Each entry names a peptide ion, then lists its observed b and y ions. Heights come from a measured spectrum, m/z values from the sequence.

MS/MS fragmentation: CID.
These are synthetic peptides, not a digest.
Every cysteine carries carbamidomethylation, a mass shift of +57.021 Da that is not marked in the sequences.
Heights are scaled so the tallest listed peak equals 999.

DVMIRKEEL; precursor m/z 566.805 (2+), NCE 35
1001.508  17 <b(8)+>,
918.508  378 <y(7)+>,
872.466  390 <b(7)+>,
787.467  442 <y(6)+>,
743.423  202 <b(6)+>,
674.383  209 <y(5)+>,
615.328  126 <b(5)+>,
518.282  94 <y(4)+>,
509.292  999 <y(8)++>,
501.258  520 <b(8)++>,
459.758  889 <y(7)++>,
459.227  25 <b(4)+>,
436.737  152 <b(7)++>,
394.237  147 <y(6)++>,
390.187  13 <y(3)+>,
372.215  24 <b(6)++>,
346.143  117 <b(3)+>,
337.695  8 <y(5)++>,
308.168  1 <b(5)++>,
261.145  151 <y(2)+>,
215.103  144 <b(2)+>

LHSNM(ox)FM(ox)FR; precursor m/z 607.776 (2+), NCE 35
1101.460  4 <y(8)+>,
1040.433  26 <b(8)+>,
964.402  999 <y(7)+>,
893.364  26 <b(7)+>,
877.370  199 <y(6)+>,
763.327  37 <y(5)+>,
746.329  19 <b(6)+>,
616.291  40 <y(4)+>,
599.261  487 <b(5)+>,
551.234  347 <y(8)++>,
482.704  7 <y(7)++>,
469.223  28 <y(3)+>,
452.225  14 <b(4)+>,
447.186  3 <b(7)++>,
439.188  2 <y(6)++>,
382.167  2 <y(5)++>,
373.668  1 <b(6)++>,
338.182  54 <b(3)+>,
322.187  26 <y(2)+>,
300.134  1 <b(5)++>,
251.150  456 <b(2)+>,
226.616  9 <b(4)++>,
175.119  4 <y(1)+>

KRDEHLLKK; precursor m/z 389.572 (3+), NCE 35
892.500  147 <b(7)+>,
882.504  9 <y(7)+>,
779.416  16 <b(6)+>,
767.477  34 <y(6)+>,
666.332  41 <b(5)+>,
638.435  25 <y(5)+>,
529.273  111 <b(4)+>,
519.806  605 <y(8)++>,
510.801  999 <b(8)++>,
501.376  186 <y(4)+>,
446.754  521 <b(7)++>,
400.230  538 <b(3)+>,
390.212  113 <b(6)++>,
388.292  12 <y(3)+>,
333.670  656 <b(5)++>,
319.721  104 <y(5)++>,
285.203  53 <b(2)+>,
275.208  94 <y(2)+>,
265.140  16 <b(4)++>,
251.192  68 <y(4)++>,
200.619  15 <b(3)++>,
147.113  160 <y(1)+>

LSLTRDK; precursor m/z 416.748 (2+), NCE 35
719.405  504 <y(6)+>,
686.383  487 <b(6)+>,
632.373  959 <y(5)+>,
571.356  57 <b(5)+>,
519.289  517 <y(4)+>,
415.255  2 <b(4)+>,
360.206  999 <y(6)++>,
343.695  67 <b(6)++>,
316.690  610 <y(5)++>,
314.207  20 <b(3)+>,
286.182  15 <b(5)++>,
262.140  33 <y(2)+>,
260.148  63 <y(4)++>,
201.123  341 <b(2)+>,
147.113  151 <y(1)+>

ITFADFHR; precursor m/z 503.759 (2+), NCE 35
893.426  123 <y(7)+>,
832.399  77 <b(7)+>,
792.379  960 <y(6)+>,
695.340  13 <b(6)+>,
645.310  440 <y(5)+>,
574.273  337 <y(4)+>,
548.271  52 <b(5)+>,
459.246  189 <y(3)+>,
447.217  641 <y(7)++>,
433.245  41 <b(4)+>,
396.693  999 <y(6)++>,
362.207  23 <b(3)+>,
323.159  21 <y(5)++>,
312.178  60 <y(2)+>,
287.640  13 <y(4)++>,
215.139  166 <b(2)+>,
175.119  44 <y(1)+>

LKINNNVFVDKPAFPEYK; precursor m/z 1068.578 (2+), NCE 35
1990.043  2 <b(17)+>,
1894.970  14 <y(16)+>,
1826.980  70 <b(16)+>,
1781.886  54 <y(15)+>,
1667.843  59 <y(14)+>,
1600.885  679 <b(14)+>,
1553.800  96 <y(13)+>,
1453.816  125 <b(13)+>,
1439.757  133 <y(12)+>,
1382.779  19 <b(12)+>,
1340.688  540 <y(11)+>,
1285.726  402 <b(11)+>,
1193.620  213 <y(10)+>,
1157.631  820 <b(10)+>,
1094.552  345 <y(9)+>,
1042.604  266 <b(9)+>,
1012.036  57 <y(17)++>,
995.525  202 <b(17)++>,
979.525  999 <y(8)+>,
947.989  342 <y(16)++>,
943.536  138 <b(8)+>,
913.994  163 <b(16)++>,
891.446  173 <y(15)++>,
851.430  724 <y(7)+>,
849.472  19 <b(15)++>,
834.425  37 <y(14)++>,
800.946  15 <b(14)++>,
796.468  193 <b(7)+>,
777.404  14 <y(13)++>,
754.377  51 <y(6)+>,
727.412  24 <b(13)++>,
720.382  8 <y(12)++>,
697.399  48 <b(6)+>,
683.340  152 <y(5)+>,
670.848  43 <y(11)++>,
643.367  9 <b(11)++>,
597.314  6 <y(10)++>,
583.356  31 <b(5)+>,
579.319  13 <b(10)++>,
536.271  465 <y(4)+>,
469.313  13 <b(4)+>,
439.219  19 <y(3)+>,
355.270  12 <b(3)+>,
310.176  39 <y(2)+>

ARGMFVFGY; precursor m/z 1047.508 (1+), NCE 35
976.471  100 <y(8)+>,
866.434  999 <b(8)+>,
820.370  49 <y(7)+>,
809.413  260 <b(7)+>,
763.348  24 <y(6)+>,
662.344  164 <b(6)+>,
632.308  41 <y(5)+>,
563.276  162 <b(5)+>,
485.239  31 <y(4)+>,
416.207  60 <b(4)+>,
386.171  54 <y(3)+>,
285.167  1 <b(3)+>